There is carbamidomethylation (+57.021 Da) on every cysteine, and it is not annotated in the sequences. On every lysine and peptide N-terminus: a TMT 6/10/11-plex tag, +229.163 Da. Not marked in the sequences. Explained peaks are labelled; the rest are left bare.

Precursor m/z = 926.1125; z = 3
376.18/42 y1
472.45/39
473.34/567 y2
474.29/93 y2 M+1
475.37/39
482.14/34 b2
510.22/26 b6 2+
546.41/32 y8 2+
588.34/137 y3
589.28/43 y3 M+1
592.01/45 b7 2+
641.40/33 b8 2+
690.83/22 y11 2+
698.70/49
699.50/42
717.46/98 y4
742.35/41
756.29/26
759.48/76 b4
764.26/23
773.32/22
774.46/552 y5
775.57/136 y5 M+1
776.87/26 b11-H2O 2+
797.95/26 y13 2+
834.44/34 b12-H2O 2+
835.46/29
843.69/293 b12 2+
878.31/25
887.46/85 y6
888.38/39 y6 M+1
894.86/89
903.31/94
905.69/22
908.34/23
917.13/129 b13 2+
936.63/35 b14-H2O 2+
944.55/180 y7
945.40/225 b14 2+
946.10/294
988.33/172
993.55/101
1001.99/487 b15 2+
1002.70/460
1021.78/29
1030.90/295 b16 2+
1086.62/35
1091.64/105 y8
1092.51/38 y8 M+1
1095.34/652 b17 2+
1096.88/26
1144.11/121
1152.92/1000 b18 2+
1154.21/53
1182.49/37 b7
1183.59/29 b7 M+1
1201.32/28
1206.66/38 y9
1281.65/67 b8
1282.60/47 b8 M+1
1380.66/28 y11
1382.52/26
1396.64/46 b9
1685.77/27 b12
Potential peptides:
  HDYNYPYVDSSDFGLGEDPK (firm)
Error: +3.1 ppm
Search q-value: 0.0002
Protein match: Sprouty-related, EVH1 domain-containing protein 2 (SPRED2, Q7Z698)
Neutral mass: 2775.316 Da
Order not shown by the fragments: H1-D2, Y3-N4, Y5-P6

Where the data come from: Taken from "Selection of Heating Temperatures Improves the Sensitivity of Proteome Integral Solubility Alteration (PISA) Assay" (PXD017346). The sample comes from Homo sapiens. Sample conditions: material: cell line lysate. The enzyme used for digestion was trypsin. Run on Orbitrap Fusion, fragmented with CID. Expect fragment mass errors of up to 0.5 m/z.